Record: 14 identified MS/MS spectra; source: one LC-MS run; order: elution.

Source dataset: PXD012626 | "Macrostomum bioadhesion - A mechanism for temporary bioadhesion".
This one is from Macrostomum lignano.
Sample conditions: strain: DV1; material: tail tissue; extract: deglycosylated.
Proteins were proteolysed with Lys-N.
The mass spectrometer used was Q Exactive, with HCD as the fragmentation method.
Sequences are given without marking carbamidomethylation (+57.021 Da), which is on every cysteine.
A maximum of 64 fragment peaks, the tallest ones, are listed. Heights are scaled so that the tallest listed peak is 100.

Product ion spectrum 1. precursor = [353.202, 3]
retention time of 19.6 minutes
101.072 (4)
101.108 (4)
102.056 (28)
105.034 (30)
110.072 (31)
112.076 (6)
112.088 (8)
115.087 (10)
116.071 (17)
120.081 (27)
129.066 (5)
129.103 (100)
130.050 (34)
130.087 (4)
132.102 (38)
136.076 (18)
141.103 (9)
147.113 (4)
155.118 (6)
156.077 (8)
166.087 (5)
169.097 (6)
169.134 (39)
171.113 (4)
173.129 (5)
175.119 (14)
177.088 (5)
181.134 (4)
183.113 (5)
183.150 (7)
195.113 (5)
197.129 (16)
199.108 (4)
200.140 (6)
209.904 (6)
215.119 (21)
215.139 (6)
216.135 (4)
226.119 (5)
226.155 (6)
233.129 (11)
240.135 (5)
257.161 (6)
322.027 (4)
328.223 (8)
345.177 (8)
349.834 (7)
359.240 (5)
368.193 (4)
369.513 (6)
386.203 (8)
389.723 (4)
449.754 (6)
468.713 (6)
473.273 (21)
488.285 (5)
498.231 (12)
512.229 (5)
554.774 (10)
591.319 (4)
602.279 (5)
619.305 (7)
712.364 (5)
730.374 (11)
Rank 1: KAGEESKPVL
Confidence: 90%
Competing matches: none close
Assignments: 101.108 (a1), 102.056 (E immonium), 132.102 (y1), 183.113 (b2-NH3), 200.140 (b2), 240.135 (b3-NH3), 257.161 (b3), 328.223 (y3), 368.193 (b4-H2O), 386.203 (b4), 602.279 (b6), 712.364 (b7-H2O), 730.374 (b7)

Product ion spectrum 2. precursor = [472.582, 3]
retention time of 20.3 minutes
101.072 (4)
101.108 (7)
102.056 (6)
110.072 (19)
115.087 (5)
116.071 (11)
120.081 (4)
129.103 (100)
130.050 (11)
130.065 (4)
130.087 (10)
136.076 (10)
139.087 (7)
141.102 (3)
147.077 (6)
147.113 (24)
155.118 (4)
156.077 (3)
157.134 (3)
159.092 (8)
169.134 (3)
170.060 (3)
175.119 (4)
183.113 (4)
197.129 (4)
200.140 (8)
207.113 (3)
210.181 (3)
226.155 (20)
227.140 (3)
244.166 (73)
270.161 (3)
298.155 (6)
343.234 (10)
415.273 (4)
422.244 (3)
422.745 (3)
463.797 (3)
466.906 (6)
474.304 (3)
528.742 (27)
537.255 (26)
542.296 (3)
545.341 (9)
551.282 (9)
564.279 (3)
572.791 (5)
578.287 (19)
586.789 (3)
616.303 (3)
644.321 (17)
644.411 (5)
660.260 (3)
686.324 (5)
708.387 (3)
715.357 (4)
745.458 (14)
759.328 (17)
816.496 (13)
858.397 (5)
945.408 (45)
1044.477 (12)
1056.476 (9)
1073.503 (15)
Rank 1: KWVREDSGDVPK
Confidence: 90%
Competing matches: none close
Assignments: 101.108 (a1), 102.056 (E immonium), 129.103 (y1-H2O), 130.087 (y1-NH3), 147.113 (y1), 159.092 (W immonium), 226.155 (y2-H2O), 227.140 (y2-NH3), 244.166 (y2), 298.155 (b2-NH3), 343.234 (y3), 466.906 (prec-NH3 3+), 528.742 (b9-NH3 2+), 537.255 (b9 2+), 551.282 (y10 2+), 586.789 (b10 2+), 644.321 (y11 2+), 1056.476 (b9-NH3), 1073.503 (b9)

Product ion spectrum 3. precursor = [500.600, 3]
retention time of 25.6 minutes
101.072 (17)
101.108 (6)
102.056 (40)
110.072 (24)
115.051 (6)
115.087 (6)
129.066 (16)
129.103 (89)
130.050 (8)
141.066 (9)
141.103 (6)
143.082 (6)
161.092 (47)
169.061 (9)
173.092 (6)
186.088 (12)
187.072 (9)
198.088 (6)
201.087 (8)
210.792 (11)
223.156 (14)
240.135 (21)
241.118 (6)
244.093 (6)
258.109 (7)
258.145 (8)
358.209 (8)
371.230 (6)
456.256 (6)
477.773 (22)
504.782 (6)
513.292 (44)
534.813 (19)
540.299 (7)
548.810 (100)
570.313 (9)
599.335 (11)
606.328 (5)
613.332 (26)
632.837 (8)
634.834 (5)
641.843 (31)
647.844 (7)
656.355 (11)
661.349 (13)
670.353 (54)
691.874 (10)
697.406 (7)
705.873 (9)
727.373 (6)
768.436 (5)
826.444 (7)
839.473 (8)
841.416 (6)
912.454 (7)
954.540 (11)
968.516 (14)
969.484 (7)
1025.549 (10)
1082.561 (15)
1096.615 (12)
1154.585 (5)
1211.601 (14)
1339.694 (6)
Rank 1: KELQARLDAAEGGAA
Confidence: 99%
Competing matches: none close
Assignments: 101.072 (Q immonium), 101.108 (a1), 102.056 (E immonium), 115.051 (internal-GG), 129.066 (internal-GA), 143.082 (y2-H2O), 161.092 (y2), 173.092 (internal-AE-CO), 186.088 (internal-GGA), 187.072 (internal-DA), 201.087 (internal-AE), 240.135 (b2-H2O), 241.118 (b2-NH3), 244.093 (internal-EGG), 258.109 (internal-DAA), 258.145 (b2), 371.230 (b3), 456.256 (internal-ARLD), 477.773 (b8 2+), 504.782 (b9-NH3 2+), 513.292 (b9 2+), 540.299 (b10-NH3 2+), 548.810 (b10 2+), 613.332 (b11 2+), 632.837 (b12-H2O 2+), 641.843 (b12 2+), 661.349 (b13-H2O 2+), 670.353 (b13 2+), 705.873 (b14 2+), 912.454 (y10-H2O), 954.540 (b8), 1096.615 (b10), 1339.694 (b13)

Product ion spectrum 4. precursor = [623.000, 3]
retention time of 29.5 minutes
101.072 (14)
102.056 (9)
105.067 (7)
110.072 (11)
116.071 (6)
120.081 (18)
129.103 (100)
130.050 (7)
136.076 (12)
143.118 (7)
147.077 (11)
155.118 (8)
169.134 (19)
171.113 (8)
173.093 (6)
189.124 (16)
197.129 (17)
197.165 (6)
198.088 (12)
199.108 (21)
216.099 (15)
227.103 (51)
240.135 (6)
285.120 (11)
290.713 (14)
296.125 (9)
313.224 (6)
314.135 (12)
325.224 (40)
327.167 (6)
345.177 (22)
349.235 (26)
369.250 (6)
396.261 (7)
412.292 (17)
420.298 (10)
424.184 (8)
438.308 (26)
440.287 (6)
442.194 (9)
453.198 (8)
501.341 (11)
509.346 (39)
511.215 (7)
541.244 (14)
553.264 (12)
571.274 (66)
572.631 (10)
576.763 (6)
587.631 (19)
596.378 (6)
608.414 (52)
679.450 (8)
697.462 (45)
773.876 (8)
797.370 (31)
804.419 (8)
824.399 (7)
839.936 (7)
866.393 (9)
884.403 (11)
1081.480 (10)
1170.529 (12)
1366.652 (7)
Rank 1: KSEPEPESQSAPVKIAVA
Confidence: 90%
Competing matches: none close
Assignments: 101.072 (Q immonium), 102.056 (E immonium), 171.113 (y2-H2O), 173.093 (b3 2+), 189.124 (y2), 199.108 (b2-NH3), 296.125 (internal-SEP-H2O), 313.224 (internal-KIA), 314.135 (internal-SEP), 325.224 (internal-PVK), 327.167 (b3-H2O), 345.177 (b3), 349.235 (y7 2+), 396.261 (internal-APVK), 412.292 (internal-VKIA), 438.308 (internal-PVKI), 442.194 (internal-PESQ), 453.198 (internal-EPEP), 501.341 (y5), 509.346 (internal-PVKIA), 541.244 (b10-H2O 2+), 553.264 (b5-H2O), 571.274 (b5), 576.763 (b11-H2O 2+), 608.414 (internal-PVKIAV), 697.462 (y7), 797.370 (b7), 804.419 (b15 2+), 839.936 (b16 2+), 866.393 (b8-H2O), 884.403 (b8), 1081.480 (b10-H2O), 1170.529 (b11), 1366.652 (b13)

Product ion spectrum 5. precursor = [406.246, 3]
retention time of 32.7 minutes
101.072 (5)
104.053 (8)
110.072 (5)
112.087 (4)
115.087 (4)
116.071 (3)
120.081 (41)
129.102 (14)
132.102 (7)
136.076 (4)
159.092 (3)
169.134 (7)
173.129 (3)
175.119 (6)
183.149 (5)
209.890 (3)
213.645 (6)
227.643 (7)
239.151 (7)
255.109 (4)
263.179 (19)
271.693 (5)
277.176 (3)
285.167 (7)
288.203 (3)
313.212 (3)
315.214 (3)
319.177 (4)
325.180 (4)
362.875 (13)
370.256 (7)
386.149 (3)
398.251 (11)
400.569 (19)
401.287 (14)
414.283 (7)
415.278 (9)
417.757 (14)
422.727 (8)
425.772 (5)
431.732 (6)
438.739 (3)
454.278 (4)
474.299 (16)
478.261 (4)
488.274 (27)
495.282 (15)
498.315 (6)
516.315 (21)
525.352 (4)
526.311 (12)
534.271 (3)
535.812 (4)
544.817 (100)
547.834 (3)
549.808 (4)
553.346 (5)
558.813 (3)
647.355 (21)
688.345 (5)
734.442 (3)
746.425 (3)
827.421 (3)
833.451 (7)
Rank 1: KVRSVMDRLL
Confidence: 99%
Competing matches: none close
Assignments: 104.053 (M immonium), 112.087 (R-NH3 immonium), 132.102 (y1), 227.643 (b4-NH3 2+), 277.176 (b5-NH3 2+), 400.569 (prec-NH3 3+), 401.287 (y3), 454.278 (b4-NH3), 478.261 (b8-NH3 2+), 495.282 (y8 2+), 516.315 (y4), 535.812 (y9-H2O 2+), 544.817 (y9 2+), 553.346 (b5-NH3), 647.355 (y5), 746.425 (y6), 833.451 (y7)

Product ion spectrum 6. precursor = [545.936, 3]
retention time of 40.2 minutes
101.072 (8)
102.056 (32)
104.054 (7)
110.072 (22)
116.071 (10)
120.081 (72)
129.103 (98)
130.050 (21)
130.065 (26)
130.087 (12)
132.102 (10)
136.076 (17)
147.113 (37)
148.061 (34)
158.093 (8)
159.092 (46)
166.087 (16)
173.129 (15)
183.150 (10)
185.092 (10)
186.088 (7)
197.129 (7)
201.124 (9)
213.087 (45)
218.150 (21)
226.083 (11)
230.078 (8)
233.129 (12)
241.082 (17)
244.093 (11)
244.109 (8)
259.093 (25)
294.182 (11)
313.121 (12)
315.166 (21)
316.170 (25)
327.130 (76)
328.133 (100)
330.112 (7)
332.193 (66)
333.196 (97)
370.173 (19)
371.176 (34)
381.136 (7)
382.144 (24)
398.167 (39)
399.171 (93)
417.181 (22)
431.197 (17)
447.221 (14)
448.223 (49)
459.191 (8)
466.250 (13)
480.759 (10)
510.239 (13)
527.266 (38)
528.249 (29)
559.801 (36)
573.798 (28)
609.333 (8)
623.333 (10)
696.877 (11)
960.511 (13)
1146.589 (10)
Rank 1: KCTRPIFGWVNEE
Confidence: 90%
Competing matches: none close
Assignments: 102.056 (E immonium), 120.081 (F immonium), 130.050 (y1-H2O), 148.061 (y1), 159.092 (W immonium), 259.093 (y2-H2O), 480.759 (b8 2+), 573.798 (b9 2+), 623.333 (b10 2+), 960.511 (b8), 1146.589 (b9)

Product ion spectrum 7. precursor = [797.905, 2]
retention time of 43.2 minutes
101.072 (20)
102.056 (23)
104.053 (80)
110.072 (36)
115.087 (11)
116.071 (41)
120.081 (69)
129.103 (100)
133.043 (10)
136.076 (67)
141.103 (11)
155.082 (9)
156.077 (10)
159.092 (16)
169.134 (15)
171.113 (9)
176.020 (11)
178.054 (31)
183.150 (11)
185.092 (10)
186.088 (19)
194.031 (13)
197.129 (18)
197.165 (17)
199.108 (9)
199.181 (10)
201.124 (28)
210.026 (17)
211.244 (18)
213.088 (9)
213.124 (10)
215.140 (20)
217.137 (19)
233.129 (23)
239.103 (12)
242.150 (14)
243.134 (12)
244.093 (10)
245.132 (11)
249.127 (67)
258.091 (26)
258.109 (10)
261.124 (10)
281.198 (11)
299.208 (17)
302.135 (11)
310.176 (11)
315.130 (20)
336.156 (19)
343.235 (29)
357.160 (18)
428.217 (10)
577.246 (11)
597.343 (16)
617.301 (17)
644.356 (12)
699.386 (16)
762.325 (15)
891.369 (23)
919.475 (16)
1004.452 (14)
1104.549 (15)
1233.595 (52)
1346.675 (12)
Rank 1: KTLPCVGYGQEIMV
Confidence: 90%
Competing matches: none close
Assignments: 101.072 (Q immonium), 102.056 (E immonium), 104.053 (M immonium), 133.043 (C(cam) immonium), 136.076 (Y immonium), 213.124 (b2-NH3), 249.127 (y2), 315.130 (internal-GQE), 343.235 (b3), 357.160 (internal-PCV), 428.217 (internal-GQEI), 577.246 (internal-PCVGY), 617.301 (b11 2+), 699.386 (b6), 919.475 (b8), 1104.549 (b10), 1233.595 (b11), 1346.675 (b12)

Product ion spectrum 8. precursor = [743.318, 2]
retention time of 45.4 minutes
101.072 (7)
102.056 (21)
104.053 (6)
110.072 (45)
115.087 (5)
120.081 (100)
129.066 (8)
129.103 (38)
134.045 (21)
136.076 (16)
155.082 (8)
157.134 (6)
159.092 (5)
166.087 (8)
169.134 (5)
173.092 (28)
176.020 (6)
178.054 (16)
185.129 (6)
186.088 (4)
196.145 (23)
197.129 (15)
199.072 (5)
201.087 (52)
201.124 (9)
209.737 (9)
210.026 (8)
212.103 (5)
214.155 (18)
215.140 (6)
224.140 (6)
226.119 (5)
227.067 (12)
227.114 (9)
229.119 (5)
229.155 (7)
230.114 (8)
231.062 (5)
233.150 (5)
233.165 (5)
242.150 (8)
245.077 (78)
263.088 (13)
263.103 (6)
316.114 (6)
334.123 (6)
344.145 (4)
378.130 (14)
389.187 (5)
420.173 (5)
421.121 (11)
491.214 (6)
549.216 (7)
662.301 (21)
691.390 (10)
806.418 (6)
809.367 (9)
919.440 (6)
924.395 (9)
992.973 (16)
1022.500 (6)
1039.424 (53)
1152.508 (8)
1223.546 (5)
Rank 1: KCMELFDDIAED
Confidence: 99%
Competing matches: none close
Assignments: 102.056 (E immonium), 104.053 (M immonium), 120.081 (F immonium), 134.045 (y1), 245.077 (y2-H2O), 263.088 (y2), 316.114 (y3-H2O), 334.123 (y3), 344.145 (internal-DDI), 378.130 (internal-FDD), 420.173 (b3), 421.121 (internal-CME), 491.214 (internal-LFDD), 549.216 (b4), 662.301 (b5), 809.367 (b6), 924.395 (b7), 1039.424 (b8), 1152.508 (b9), 1223.546 (b10)

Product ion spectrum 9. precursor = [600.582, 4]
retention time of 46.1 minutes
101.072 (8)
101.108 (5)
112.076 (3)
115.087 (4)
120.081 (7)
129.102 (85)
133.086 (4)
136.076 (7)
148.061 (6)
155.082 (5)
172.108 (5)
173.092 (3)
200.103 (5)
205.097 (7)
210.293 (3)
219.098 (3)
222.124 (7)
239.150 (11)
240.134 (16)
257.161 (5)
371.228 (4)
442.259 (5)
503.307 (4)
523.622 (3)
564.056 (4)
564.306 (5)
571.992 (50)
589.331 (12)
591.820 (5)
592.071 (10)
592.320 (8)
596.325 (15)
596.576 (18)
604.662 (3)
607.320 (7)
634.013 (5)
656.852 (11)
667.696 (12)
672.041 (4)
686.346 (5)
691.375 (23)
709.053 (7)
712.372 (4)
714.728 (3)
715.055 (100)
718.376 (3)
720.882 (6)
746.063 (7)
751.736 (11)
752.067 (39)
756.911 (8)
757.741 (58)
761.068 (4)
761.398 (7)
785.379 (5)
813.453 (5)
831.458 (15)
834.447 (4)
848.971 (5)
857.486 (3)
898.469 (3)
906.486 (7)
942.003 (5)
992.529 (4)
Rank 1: KQAATADALARLRSDLETRLAE
Confidence: 99%
Competing matches: none close
Assignments: 101.072 (Q immonium), 101.108 (a1), 120.081 (b2-H2O 2+), 148.061 (y1), 155.082 (internal-AT-H2O), 172.108 (internal-QA-CO), 173.092 (internal-AT), 200.103 (internal-QA), 219.098 (y2), 239.150 (b2-H2O), 240.134 (b2-NH3), 257.161 (b2), 523.622 (b15 3+), 571.992 (y15 3+), 589.331 (y5), 596.325 (prec-NH3 4+), 596.576 (prec-NH3 4+ isotope), 634.013 (y17 3+), 667.696 (y18 3+), 686.346 (b7), 691.375 (y19 3+), 715.055 (y20 3+), 718.376 (y6), 756.911 (y13-NH3 2+), 757.741 (y21 3+), 813.453 (y7-H2O), 831.458 (y7), 848.971 (y15-NH3 2+), 857.486 (y15 2+), 906.486 (y16-NH3 2+), 942.003 (y17-NH3 2+), 992.529 (y18-NH3 2+)

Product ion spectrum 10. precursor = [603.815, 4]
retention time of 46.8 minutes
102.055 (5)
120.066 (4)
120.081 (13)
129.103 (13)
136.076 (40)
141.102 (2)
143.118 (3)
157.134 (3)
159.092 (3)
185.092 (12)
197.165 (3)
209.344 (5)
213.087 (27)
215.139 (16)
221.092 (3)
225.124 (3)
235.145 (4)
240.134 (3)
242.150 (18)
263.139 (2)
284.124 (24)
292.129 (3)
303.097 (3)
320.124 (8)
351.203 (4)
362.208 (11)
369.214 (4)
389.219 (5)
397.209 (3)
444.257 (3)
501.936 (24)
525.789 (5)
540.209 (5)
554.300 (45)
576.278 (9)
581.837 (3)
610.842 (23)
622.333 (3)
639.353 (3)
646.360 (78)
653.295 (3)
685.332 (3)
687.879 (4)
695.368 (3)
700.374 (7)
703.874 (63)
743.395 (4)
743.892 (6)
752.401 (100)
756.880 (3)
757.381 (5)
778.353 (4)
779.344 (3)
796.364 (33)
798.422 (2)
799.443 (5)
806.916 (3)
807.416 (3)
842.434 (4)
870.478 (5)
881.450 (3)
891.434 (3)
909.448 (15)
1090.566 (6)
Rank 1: KQFGDYGLPDALGYAVGRSRLE
Confidence: 90%
Competing matches: none close
Assignments: 102.055 (E immonium), 120.081 (F immonium), 136.076 (Y immonium), 185.092 (internal-PD-CO), 213.087 (internal-PD), 221.092 (internal-YG), 240.134 (b2-NH3), 242.150 (internal-ALG), 284.124 (internal-PDA), 292.129 (internal-GYA), 320.124 (internal-FGD), 397.209 (internal-LPDA), 444.257 (y8 2+), 501.936 (y14 3+), 525.789 (y9 2+), 554.300 (y10 2+), 576.278 (b5), 610.842 (y11 2+), 646.360 (y12 2+), 700.374 (y6-NH3), 703.874 (y13 2+), 743.395 (y14-H2O 2+), 743.892 (y14-NH3 2+), 752.401 (y14 2+), 778.353 (b7-H2O), 779.344 (b7-NH3), 796.364 (b7), 799.443 (y7-NH3), 870.478 (y8-NH3), 881.450 (a8), 891.434 (b8-H2O), 909.448 (b8), 1090.566 (y10-NH3)

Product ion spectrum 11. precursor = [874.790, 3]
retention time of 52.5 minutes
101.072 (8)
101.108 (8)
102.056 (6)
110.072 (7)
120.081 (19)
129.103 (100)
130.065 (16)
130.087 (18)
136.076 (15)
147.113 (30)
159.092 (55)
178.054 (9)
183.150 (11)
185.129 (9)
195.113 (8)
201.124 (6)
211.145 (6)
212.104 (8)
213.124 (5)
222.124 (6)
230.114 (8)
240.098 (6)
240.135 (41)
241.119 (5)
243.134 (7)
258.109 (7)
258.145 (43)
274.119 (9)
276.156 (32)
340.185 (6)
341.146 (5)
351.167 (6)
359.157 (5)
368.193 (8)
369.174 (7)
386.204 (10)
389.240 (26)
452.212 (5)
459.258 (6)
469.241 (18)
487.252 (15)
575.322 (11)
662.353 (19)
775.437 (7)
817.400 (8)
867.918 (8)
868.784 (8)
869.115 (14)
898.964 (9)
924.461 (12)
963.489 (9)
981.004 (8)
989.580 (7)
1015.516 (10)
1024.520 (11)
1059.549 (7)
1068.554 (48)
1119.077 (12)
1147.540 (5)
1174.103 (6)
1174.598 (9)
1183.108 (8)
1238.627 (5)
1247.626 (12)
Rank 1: KEQTPIEYSGGRTADTIISWLEK
Confidence: 99%
Competing matches: none close
Assignments: 101.072 (Q immonium), 101.108 (a1), 102.056 (E immonium), 129.103 (y1-H2O), 130.087 (y1-NH3), 136.076 (Y immonium), 147.113 (y1), 159.092 (W immonium), 183.150 (internal-PI-CO), 201.124 (internal-IS), 211.145 (internal-PI), 212.104 (internal-QT-H2O), 230.114 (internal-QT), 240.098 (internal-EQ-H2O), 240.135 (b2-H2O), 241.119 (b2-NH3), 243.134 (internal-IE), 258.109 (internal-EQ), 258.145 (b2), 274.119 (internal-SW), 276.156 (y2), 340.185 (internal-PIE), 341.146 (internal-EQT-H2O), 359.157 (internal-EQT), 368.193 (b3-H2O), 369.174 (b3-NH3), 386.204 (b3), 389.240 (y3), 459.258 (a4), 469.241 (b4-H2O), 487.252 (b4), 575.322 (y4), 662.353 (y5), 775.437 (y6), 817.400 (b15 2+), 867.918 (b16 2+), 868.784 (prec-H2O 3+), 869.115 (prec-NH3 3+), 898.964 (y16 2+), 924.461 (b17 2+), 963.489 (y17 2+), 981.004 (b18 2+), 1015.516 (b19-H2O 2+), 1024.520 (b19 2+), 1059.549 (y19-H2O 2+), 1068.554 (y19 2+), 1119.077 (y20 2+), 1174.103 (b21 2+), 1174.598 (y21-NH3 2+), 1183.108 (y21 2+), 1238.627 (b22 2+), 1247.626 (y22 2+)

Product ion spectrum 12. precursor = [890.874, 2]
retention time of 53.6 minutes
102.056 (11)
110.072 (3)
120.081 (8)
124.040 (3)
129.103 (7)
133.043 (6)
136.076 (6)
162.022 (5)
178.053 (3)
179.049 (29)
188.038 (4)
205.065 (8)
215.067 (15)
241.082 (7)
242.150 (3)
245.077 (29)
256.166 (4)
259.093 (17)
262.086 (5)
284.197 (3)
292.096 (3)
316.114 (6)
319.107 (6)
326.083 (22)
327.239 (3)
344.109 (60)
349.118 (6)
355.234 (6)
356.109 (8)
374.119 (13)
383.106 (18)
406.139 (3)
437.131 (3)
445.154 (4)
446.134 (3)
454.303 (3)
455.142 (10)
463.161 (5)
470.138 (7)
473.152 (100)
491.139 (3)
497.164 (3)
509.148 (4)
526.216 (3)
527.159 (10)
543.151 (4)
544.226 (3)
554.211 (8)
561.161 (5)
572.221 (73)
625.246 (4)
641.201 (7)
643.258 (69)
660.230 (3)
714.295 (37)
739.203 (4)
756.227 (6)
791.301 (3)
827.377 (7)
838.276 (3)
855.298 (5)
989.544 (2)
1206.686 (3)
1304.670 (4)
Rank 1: (ac)-GDEEVAALVVDNGSGM(ox)C
Confidence: 99%
Competing matches: none close
Assignments: 102.056 (E immonium), 133.043 (C(cam) immonium), 179.049 (y1), 205.065 (internal-GM(ox)), 215.067 (b2), 241.082 (internal-EE-H2O), 242.150 (internal-VAA), 245.077 (internal-DE), 256.166 (internal-AAL), 259.093 (internal-EE), 262.086 (y2-CH4SO), 284.197 (internal-ALV), 292.096 (internal-SGM(ox)), 316.114 (a3), 319.107 (y3-CH4SO), 326.083 (y2), 344.109 (b3), 349.118 (internal-GSGM(ox)), 355.234 (internal-VAAL), 356.109 (internal-DEE-H2O), 374.119 (internal-DEE), 383.106 (y3), 406.139 (y4-CH4SO), 445.154 (a4), 455.142 (b4-H2O), 463.161 (y5-CH4SO), 470.138 (y4), 473.152 (b4), 509.148 (y5-H2O), 527.159 (y5), 544.226 (a5), 554.211 (b5-H2O), 572.221 (b5), 625.246 (b6-H2O), 641.201 (y6), 643.258 (b6), 714.295 (b7), 739.203 (y7-NH3), 756.227 (y7), 791.301 (y8-CH4SO), 827.377 (b8), 838.276 (y8-NH3), 855.298 (y8)

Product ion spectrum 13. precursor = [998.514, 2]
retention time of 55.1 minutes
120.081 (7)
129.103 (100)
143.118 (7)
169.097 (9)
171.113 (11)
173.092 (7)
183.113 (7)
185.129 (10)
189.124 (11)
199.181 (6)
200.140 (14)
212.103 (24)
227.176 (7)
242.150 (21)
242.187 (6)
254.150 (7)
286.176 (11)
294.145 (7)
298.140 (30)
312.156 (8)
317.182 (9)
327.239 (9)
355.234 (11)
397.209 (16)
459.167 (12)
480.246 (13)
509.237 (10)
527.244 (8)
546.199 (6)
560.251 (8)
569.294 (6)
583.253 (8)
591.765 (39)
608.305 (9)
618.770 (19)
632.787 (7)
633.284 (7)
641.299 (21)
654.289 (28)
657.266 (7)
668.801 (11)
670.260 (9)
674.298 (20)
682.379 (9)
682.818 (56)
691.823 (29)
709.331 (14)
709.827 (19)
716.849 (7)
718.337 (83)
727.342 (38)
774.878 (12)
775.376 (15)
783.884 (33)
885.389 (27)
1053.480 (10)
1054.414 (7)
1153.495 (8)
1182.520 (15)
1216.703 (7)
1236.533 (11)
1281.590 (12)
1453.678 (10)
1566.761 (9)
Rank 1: KSPSCNPNPAEVTALIAGLG
Confidence: 99%
Competing matches: none close
Assignments: 169.097 (internal-PA), 171.113 (y2-H2O), 173.092 (internal-TA), 185.129 (internal-AL), 189.124 (y2), 199.181 (internal-LI-CO), 212.103 (internal-NP), 227.176 (internal-LI), 242.150 (internal-IAG), 286.176 (internal-TAL), 298.140 (internal-PAE), 317.182 (y4), 355.234 (internal-LIAG), 397.209 (internal-PAEV), 459.167 (internal-PSCN), 509.237 (internal-PNPAE), 527.244 (b10 2+), 560.251 (b5), 569.294 (internal-PAEVTA), 583.253 (b11-NH3 2+), 591.765 (b11 2+), 608.305 (internal-PNPAEV), 632.787 (b12-NH3 2+), 633.284 (b12-NH3 2+ isotope), 641.299 (b12 2+), 657.266 (b6-NH3), 670.260 (internal-PSCNPN), 674.298 (b6), 682.818 (b13-H2O 2+), 691.823 (b13 2+), 718.337 (b14-H2O 2+), 727.342 (b14 2+), 774.878 (b15-H2O 2+), 775.376 (b15-NH3 2+), 783.884 (b15 2+), 885.389 (b8), 1053.480 (b10), 1182.520 (b11), 1281.590 (b12), 1453.678 (b14), 1566.761 (b15)

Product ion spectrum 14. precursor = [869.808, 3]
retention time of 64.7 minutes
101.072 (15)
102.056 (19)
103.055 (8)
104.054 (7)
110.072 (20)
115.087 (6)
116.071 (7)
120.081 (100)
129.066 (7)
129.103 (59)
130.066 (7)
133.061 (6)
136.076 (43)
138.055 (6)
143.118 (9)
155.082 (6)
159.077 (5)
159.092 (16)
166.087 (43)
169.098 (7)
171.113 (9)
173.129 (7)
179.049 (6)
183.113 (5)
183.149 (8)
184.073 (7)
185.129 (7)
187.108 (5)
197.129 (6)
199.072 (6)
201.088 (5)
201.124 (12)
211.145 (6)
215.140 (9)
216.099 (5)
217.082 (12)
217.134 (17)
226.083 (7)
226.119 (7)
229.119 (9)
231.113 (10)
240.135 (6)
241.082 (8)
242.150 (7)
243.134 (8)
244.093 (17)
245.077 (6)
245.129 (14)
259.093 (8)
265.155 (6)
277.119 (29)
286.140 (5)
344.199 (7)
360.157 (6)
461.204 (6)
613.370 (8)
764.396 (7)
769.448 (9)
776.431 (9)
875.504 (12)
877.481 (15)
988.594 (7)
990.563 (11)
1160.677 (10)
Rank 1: KGIQSVYVLSENEGLILRALEEF
Confidence: 90%
Competing matches: none close
Assignments: 101.072 (Q immonium), 102.056 (E immonium), 120.081 (F immonium), 136.076 (Y immonium), 166.087 (y1), 169.098 (b2-NH3), 277.119 (y2-H2O), 613.370 (b6), 764.396 (y6), 776.431 (b7), 875.504 (b8), 877.481 (y7), 988.594 (b9), 990.563 (y8), 1160.677 (y10)